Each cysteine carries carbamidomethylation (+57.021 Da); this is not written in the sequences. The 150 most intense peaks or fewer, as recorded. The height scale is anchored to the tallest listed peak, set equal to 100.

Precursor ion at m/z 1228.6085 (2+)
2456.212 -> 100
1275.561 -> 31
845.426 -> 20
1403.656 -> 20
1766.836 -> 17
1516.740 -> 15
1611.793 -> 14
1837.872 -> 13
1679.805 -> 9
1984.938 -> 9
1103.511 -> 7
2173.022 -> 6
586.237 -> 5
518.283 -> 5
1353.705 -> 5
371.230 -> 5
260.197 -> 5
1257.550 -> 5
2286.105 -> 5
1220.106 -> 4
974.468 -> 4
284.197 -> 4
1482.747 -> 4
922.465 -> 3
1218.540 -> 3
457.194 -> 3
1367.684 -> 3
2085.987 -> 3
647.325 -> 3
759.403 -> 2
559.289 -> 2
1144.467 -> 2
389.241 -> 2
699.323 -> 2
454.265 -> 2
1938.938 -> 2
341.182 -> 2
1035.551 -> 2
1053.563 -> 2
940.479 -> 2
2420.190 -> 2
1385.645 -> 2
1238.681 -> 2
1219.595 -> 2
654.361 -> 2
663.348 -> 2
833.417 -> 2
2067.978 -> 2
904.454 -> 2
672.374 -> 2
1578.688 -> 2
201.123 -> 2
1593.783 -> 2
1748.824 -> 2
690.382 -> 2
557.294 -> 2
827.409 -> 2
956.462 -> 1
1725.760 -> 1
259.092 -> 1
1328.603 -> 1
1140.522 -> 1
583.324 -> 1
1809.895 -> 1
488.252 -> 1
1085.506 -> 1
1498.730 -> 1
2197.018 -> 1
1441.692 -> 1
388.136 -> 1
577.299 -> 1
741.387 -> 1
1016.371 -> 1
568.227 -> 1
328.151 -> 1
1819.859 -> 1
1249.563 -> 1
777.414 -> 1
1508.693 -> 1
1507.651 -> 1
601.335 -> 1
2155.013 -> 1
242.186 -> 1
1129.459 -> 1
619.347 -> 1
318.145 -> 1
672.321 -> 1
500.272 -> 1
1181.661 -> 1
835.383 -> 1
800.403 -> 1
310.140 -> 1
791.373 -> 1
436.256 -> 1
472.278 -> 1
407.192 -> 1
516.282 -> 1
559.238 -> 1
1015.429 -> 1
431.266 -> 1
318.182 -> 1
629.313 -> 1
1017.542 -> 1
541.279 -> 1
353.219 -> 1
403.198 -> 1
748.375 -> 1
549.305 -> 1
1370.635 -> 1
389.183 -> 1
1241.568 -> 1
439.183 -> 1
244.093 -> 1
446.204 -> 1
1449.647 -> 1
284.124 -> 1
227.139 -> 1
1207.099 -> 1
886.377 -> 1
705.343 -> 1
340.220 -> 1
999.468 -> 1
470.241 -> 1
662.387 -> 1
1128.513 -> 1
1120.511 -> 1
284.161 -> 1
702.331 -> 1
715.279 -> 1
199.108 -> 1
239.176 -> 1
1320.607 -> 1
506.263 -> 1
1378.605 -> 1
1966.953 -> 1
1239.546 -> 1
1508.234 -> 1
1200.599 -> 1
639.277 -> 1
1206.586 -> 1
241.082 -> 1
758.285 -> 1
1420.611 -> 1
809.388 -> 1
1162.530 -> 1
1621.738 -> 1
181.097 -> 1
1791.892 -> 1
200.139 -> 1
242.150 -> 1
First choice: GLLSTFASYLKGDEEPTEEEIK (99%)
Modifications: none
Theoretical neutral mass: 2455.2006 Da
Explained intensity: 84%
Protein: ARF guanine-nucleotide exchange factor 2 (GEA2, P39993)
Neutral mass: 2455.202 Da
Residues the ladder does not order: G1-L2, I21-K22
Fragment matches: 260.197 y2 | 389.241 y3 | 518.283 y4 | 647.325 y5 | 748.375 y6 | 845.426 y7 | 974.468 y8 | 1103.511 y9 | 1218.540 y10 | 1275.561 y11 | 1403.656 y12 | 702.331 y12^2 | 1516.740 y13 | 1679.805 y14 | 1766.836 y15 | 1837.872 y16 | 1984.938 y17 | 2085.987 y18 | 2173.022 y19 | 2286.105 y20 | 284.197 b3 | 371.230 b4 | 472.278 b5 | 619.347 b6 | 690.382 b7 | 777.414 b8 | 940.479 b9 | 1053.563 b10 | 1181.661 b11 | 1238.681 b12 | 1353.705 b13 | 1482.747 b14 | 1611.793 b15 | 1809.895 b17 | 1938.938 b18 | 2067.978 b19 | 2197.018 b20 | 242.186 y2-H2O | 500.272 y4-H2O | 629.313 y5-H2O | 827.409 y7-H2O | 956.462 y8-H2O | 1085.506 y9-H2O | 1257.550 y11-H2O | 1385.645 y12-H2O | 1498.730 y13-H2O | 1748.824 y15-H2O | 1819.859 y16-H2O | 2155.013 y19-H2O | 353.219 b4-H2O | 454.265 b5-H2O | 601.335 b6-H2O | 672.374 b7-H2O | 759.403 b8-H2O | 922.465 b9-H2O | 1035.551 b10-H2O | 1593.783 b15-H2O | 1791.892 b17-H2O | 662.387 a7 | 1219.595 precursor-H2O^2 | 1220.106 precursor-NH3^2 | 2456.212 precursor | 181.097 int PT-H2O | 199.108 int PT | 201.123 int LS | 241.082 int EE-H2O | 259.092 int EE | 310.140 int EPT-H2O | 328.151 int EPT | 388.136 int EEE | 407.192 int STFA | 457.194 int EEPT | 586.237 int PTEEE | 699.323 int PTEEEI

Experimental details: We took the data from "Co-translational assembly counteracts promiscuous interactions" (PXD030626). The material is from Saccharomyces cerevisiae. Conditions of this sample: material: affinity pull-down eluate. Digestion enzyme: trypsin. These spectra were measured on Orbitrap Fusion Lumos. The peak lists were processed by MaxQuant, which moves fragments of known charge to their 1+ m/z.